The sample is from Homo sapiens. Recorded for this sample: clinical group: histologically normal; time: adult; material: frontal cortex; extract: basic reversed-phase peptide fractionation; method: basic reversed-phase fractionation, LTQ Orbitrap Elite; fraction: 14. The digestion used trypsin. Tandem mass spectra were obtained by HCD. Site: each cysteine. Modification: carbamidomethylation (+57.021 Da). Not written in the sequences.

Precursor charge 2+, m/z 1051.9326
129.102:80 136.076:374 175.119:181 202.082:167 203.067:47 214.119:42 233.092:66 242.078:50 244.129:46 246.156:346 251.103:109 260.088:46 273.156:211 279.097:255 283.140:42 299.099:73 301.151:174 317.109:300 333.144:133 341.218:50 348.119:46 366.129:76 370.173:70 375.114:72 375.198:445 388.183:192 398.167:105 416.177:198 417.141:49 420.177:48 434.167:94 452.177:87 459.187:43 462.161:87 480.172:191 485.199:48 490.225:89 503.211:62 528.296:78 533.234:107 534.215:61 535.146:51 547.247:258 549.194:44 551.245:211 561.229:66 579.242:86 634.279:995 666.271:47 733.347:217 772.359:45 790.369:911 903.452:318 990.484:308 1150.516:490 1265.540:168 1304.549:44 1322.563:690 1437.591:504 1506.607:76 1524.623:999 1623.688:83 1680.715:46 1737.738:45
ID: YDSGGVSN(+0.98)GDCSLGVSGDEAR
Estimated confidence: 99%
Mass error: +0.6 ppm
Matched intensity: 84%
Backbone bonds with an ion: 19 of 20
From protein: Inactive phospholipase C-like protein 2 (PLCL2, Q9UPR0)
Protein positions: 49-69
Protein's organism: Homo sapiens
Observed mass: 2101.851 Da
Residues the ladder does not order: Y1-D2
Identified fragments: 175.119 y1 | 246.156 y2 | 375.198 y3 | 490.225 y4 | 547.247 y5 | 634.279 y6 | 733.347 y7 | 790.369 y8 | 903.452 y9 | 990.484 y10 | 1150.516 y11 | 1265.540 y12 | 1322.563 y13 | 1437.591 y14 | 1524.623 y15 | 1623.688 y16 | 1680.715 y17 | 1737.738 y18 | 279.097 b2 | 366.129 b3 | 480.172 b5 | 579.242 b6 | 666.271 b7 | 772.359 y8-H2O | 1304.549 y13-H2O | 1506.607 y15-H2O | 348.119 b3-H2O | 462.161 b5-H2O | 561.229 b6-H2O | 251.103 a2 | 452.177 a5 | 551.245 a6 | 202.082 int. SGG | 203.067 int. DS | 214.119 int. GGV | 242.078 int. DSG-H2O | 244.129 int. GVS | 260.088 int. DSG | 301.151 int. SGGV | 317.109 int. DSGG | 375.114 int. SN(+0.98)GD | 136.076 imm. Y